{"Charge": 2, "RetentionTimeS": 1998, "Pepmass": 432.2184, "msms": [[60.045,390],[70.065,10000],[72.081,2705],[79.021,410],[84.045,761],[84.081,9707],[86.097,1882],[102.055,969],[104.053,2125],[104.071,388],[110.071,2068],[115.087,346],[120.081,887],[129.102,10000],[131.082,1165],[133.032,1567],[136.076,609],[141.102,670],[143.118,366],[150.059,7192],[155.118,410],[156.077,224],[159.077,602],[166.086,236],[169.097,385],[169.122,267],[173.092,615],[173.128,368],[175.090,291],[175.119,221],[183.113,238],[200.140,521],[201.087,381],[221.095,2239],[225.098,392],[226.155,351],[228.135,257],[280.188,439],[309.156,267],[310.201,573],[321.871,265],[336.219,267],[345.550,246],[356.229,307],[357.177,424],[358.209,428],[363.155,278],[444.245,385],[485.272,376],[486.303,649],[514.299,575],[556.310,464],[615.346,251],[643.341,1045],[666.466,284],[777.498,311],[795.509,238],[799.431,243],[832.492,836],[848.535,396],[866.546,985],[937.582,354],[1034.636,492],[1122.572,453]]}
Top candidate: SAKAGVEAM
Match probability: 98%
PTMs: none; Species: Homo sapiens; Observed mass: 862.422 Da; Residues the ladder does not order: S1-A2, K3-A4, G5-V6
Interpreted peaks:
y1 150.059
y2 221.095
b2 159.077
b4 358.209
b6 514.299
b7 643.341
a1 60.045
a2 131.082
a6 486.303
a7 615.346
int. AGV 228.135
int. KAGV 356.229
int. AGVE 357.177
V immonium 72.081
E-H2O immonium 84.045
K-NH3 immonium 84.081
E immonium 102.055
M immonium 104.053

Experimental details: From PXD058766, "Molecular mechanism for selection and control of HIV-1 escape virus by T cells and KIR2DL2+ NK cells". Species listed for the study: Homo sapiens and Human immunodeficiency virus 1. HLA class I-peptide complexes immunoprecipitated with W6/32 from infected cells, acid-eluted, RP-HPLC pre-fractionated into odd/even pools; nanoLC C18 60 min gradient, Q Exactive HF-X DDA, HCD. Sample conditions: strain: CD4.221-C*12:02; material: B lymphoblastoid cells; treatment: HIV-1 NL4-3 PolV472A infection; genotype: virus Pol V472A mutant; time: 3 days post infection; extract: HLA class I peptides (W6/32 immunoprecipitation); fraction: even fraction pool. Protease digestion: not performed.